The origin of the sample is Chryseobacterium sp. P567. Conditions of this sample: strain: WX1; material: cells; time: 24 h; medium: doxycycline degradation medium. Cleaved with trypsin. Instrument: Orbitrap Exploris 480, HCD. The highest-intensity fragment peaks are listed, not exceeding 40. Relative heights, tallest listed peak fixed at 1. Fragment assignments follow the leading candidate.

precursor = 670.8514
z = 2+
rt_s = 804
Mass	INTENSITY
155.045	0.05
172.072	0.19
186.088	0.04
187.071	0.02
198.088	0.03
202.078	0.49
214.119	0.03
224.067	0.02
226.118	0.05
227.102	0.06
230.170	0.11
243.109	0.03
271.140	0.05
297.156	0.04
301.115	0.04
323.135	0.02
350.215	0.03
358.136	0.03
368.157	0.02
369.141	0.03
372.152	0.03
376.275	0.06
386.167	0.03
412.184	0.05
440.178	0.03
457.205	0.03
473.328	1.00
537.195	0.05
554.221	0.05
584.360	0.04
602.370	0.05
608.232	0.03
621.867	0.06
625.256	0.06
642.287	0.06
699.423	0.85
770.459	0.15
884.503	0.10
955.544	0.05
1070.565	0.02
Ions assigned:
* 376.275 = y1 +K[+229.1629]
* 473.328 = y2 +P
* 602.370 = y3 +E
* 699.423 = y4 +P
* 770.459 = y5 +A
* 884.503 = y6 +N
* 955.544 = y7 +A
* 1070.565 = y8 +D
* 172.072 = b2 +GN
* 271.140 = b3 +V
* 386.167 = b4 +D
* 457.205 = b5 +A
* 642.287 = b7 +NA
* 584.360 = y3-H2O
* 155.045 = b2-NH3
* 368.157 = b4-H2O
* 369.141 = b4-NH3
* 440.178 = b5-NH3
* 554.221 = b6-NH3
* 625.256 = b7-NH3
* 186.088 = internal AN
* 187.071 = internal DA
* 214.119 = internal NV
* 227.102 = internal PE
* 301.115 = internal DAN
* 372.152 = internal DANA
* 412.184 = internal NAPE
* 230.170 = whole tag
Peptide: GNVDANAPEPK[+229.1629] 99%
PTMs: a TMT 6/10/11-plex tag on K11
Molecular formula: C54[13C]4H94N15[15N]O20
Matched intensity: 79%
Neutral mass: 1339.688 Da